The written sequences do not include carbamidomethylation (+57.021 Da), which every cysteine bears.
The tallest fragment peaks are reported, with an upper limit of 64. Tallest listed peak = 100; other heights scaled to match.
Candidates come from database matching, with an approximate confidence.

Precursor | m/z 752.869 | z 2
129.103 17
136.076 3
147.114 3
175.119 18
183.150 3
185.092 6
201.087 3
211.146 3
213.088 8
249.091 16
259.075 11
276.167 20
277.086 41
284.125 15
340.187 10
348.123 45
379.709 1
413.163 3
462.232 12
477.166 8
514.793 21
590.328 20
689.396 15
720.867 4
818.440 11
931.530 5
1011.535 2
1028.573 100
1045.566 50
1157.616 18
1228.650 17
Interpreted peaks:
175.119  y1
276.167  y2
462.232  y4
590.328  y5
689.396  y6
818.440  y7
931.530  y8
1028.573  y9
514.793  y9++
1157.616  y10
1228.650  y11
277.086  b2
348.123  b3
477.166  b4
213.088  b2-CH4SO
259.075  b2-H2O
284.125  b3-CH4SO
249.091  a2
720.867  parent-CH4SO++
183.150  internal PL-CO
201.087  internal EA
211.146  internal PL
340.187  internal EPL
Likeliest peptide: M[Oxidation]EAEPLEVKGETR [high]
Modifications: oxidation on M1; Molecular formula: C62H105N17O24S; Intensity explained: 84%; Bonds covered: 10 of 12; Protein's organism: Leishmania mexicana; Observed mass: 1503.723 Da; Residues whose order the peaks leave open: M1-E2, G10-E11

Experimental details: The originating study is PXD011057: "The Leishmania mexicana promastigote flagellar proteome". The sample was taken from Leishmania mexicana MHOM/GT/2001/U1103. Conditions of this sample: run type: fraction series; time: promastigote stage; material: deflagellated cell bodies; extract: detergent-soluble (1% octylglucoside supernatant); fraction: gel slice 3. Protease: trypsin. The mass spectrometer used for acquisition was Q Exactive.